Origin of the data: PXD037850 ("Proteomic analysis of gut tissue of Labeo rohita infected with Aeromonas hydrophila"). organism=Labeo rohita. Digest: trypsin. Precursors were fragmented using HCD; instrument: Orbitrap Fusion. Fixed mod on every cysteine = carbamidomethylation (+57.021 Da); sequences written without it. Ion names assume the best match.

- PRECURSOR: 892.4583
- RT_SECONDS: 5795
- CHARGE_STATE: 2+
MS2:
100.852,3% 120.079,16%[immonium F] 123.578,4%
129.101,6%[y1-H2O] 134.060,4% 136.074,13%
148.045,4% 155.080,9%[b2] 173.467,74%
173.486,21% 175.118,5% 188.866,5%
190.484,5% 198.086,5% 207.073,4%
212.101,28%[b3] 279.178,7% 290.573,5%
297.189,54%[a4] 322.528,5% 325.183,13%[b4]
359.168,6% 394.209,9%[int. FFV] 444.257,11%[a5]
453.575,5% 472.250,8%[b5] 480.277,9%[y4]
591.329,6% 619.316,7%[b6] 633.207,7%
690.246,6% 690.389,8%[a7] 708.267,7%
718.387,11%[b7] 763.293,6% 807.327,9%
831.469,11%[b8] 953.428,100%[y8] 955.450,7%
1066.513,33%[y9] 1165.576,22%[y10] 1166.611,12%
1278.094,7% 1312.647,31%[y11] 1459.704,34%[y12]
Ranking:
1. GPGIFFVIPCTDSFVK (99%)
Mods: only the fixed ones
Formula: C85H126N18O22S
Bond coverage: 8 of 15
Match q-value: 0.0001
Protein match: Erythrocyte band 7 integral membrane-like protein (ROHU_012118, A0A498LMQ4)
Taxon: Labeo rohita
Order taken from the database: G1-P2, P9-D12, S13-K16